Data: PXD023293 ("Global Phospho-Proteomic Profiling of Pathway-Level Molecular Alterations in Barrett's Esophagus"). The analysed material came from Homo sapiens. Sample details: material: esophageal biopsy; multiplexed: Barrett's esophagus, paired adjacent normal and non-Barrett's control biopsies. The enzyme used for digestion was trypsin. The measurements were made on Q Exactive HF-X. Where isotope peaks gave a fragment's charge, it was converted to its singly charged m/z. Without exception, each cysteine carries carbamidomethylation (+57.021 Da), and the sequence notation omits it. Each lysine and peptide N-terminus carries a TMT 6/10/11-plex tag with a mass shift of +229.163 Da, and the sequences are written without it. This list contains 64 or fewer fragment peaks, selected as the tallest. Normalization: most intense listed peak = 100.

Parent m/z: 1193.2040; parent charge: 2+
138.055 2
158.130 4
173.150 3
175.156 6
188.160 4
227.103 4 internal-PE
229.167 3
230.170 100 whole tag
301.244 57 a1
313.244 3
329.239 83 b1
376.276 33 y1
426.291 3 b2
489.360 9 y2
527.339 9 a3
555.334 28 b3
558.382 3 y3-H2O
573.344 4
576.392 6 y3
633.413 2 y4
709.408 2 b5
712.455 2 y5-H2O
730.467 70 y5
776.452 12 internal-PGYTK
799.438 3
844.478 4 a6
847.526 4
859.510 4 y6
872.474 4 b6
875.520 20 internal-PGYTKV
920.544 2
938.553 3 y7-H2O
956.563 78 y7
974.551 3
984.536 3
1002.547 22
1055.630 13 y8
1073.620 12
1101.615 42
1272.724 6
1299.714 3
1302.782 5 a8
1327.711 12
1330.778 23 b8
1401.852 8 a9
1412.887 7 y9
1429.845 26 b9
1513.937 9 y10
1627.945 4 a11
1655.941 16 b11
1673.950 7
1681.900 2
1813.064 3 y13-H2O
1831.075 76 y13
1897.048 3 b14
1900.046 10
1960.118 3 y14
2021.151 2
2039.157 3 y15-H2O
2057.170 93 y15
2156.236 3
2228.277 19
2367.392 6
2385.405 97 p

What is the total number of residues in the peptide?
Residues: 16.

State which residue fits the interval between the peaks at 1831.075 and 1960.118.
Subtraction gives 129.043, which matches the residue mass of glutamate (E) (129.043).

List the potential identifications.
#1 VPEPGYTKVPEPGSIK | almost certain

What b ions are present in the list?
b1, b2, b3, b5, b6, b8, b9, b11 and b14.

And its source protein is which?
Small proline-rich protein 3 (SPRR3, Q9UBC9), residues 101 to 116.

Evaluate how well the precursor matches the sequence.
Theory gives m/z 1193.2035; the error is then +0.4 ppm.

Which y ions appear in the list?
y1, y2, y3, y4, y5, y6, y7, y8, y9, y10, y13, y14 and y15.